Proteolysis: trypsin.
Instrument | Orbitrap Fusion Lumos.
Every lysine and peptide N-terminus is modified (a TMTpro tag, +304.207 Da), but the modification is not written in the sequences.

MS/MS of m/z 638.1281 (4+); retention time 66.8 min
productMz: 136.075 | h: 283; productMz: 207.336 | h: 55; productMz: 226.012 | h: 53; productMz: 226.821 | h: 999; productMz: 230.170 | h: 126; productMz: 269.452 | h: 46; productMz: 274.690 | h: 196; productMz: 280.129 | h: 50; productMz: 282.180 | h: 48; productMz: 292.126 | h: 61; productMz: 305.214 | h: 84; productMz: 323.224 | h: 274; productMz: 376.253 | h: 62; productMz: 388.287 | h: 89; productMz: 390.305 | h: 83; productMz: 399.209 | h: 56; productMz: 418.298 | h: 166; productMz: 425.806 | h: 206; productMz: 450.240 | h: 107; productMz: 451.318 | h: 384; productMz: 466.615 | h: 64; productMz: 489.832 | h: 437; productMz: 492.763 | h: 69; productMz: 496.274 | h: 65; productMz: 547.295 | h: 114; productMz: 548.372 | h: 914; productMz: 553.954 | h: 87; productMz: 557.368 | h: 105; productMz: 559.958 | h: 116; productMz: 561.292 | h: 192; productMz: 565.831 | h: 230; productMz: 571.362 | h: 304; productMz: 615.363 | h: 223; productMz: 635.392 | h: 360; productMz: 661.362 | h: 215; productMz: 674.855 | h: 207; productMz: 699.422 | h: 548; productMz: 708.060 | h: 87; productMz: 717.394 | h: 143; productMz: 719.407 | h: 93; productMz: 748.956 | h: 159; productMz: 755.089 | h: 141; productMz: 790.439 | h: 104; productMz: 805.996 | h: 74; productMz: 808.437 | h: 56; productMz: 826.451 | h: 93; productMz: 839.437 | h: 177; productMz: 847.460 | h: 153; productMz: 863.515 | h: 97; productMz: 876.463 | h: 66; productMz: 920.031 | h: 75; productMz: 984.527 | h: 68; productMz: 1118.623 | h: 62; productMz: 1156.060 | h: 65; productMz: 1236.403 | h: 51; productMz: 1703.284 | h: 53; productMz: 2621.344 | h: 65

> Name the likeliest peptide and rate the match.
IKQYQQVIDNYPK
Est. probability: 99%

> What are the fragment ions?
451.32 is y(1), 548.37 is y(2), 274.69 is y(2)^2, 418.30 is b(1), 425.81 is b(2)^2, 489.83 is b(3)^2, 571.36 is b(4)^2, 635.39 is b(5)^2, 699.42 is b(6)^2, 748.96 is b(7)^2, 920.03 is b(10)^2, 390.31 is a(1), 292.13 is QY internal, 136.08 is immonium Y, 305.21 is whole tag

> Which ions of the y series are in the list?
y1 and y2.